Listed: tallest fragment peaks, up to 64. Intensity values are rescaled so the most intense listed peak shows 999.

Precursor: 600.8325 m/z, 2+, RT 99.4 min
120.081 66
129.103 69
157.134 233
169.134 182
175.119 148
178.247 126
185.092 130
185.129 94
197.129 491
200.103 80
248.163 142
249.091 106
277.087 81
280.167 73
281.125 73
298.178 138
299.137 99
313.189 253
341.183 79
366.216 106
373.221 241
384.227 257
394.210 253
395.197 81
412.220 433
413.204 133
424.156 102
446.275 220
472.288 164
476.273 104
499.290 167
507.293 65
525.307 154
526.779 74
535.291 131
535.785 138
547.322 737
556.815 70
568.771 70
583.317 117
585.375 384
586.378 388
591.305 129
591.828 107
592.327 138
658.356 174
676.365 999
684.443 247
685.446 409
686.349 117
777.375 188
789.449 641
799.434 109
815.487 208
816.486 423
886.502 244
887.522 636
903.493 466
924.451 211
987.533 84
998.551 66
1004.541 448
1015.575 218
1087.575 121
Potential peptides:
- [Delta:H(2)C(2)]-LGTNLETGLTR 65%
Observed mass: 1199.650 Da
Peak annotations: y1 175.119 | y4 446.275 | y5 547.322 | y6 676.365 | y7 789.449 | y8 903.493 | y9 1004.541 | b2 197.129 | b3 298.178 | b4 412.220 | b5 525.307 | y6-H2O 658.356 | b3-H2O 280.167 | b4-H2O 394.210 | b4-NH3 395.197 | b5-H2O 507.293 | a2 169.134 | a4 384.227 | prec-H2O 2+ 591.828 | prec-NH3 2+ 592.327

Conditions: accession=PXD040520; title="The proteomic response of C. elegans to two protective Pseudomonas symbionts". The sample comes from Caenorhabditis elegans. Experimental condition: material: whole body; genotype: wild type; treatment: Escherichia coli OP50 (control); time: 12 h post L4 (young adult); medium: peptone-free medium plates. The digesting enzyme was trypsin. The spectra come from Orbitrap Fusion Lumos, and fragmentation was by HCD.